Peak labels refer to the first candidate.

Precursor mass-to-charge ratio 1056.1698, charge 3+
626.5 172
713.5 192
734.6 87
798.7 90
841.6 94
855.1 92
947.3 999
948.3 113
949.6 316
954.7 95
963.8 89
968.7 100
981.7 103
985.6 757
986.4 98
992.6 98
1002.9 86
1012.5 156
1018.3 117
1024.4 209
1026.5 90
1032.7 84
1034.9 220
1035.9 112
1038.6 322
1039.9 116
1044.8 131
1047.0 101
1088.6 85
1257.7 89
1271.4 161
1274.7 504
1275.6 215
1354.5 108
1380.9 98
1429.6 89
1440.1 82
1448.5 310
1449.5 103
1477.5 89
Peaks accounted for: 626.5 is y5; 713.5 is y6 +S; 841.6 is y7 +Q; 954.7 is y8 +L; 1380.9 is y12; 734.6 is y13^2 +S; 798.7 is y14^2 +Q; 855.1 is y15^2 +L; 947.3 is y17^2 +PS; 1088.6 is b10; 1274.7 is b12 +GE; 1271.4 is b24^2; 1448.5 is b27^2 +PAW; 1257.7 is b12-NH3; 1354.5 is y24^2 or b13-NH3; 1275.6 is b12+i
Best candidate: GESSVQNEQEGEPSLQSPSLELQSPAWPR
Reliability: 90%
Mods: none | Chemical formula: C134H208N38O51 | Calculated mass: 3165.4851 Da | Precursor mass error: +0.8 ppm | Explained intensity: 47% | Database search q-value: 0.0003

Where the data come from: Sample details: run type: standard; material: synthetic tryptic peptide pool. Fragmentation by CID; spectra measured on Orbitrap Fusion ETD. Expect fragment mass errors of up to 0.5 m/z. Sample: chemically synthesised peptides.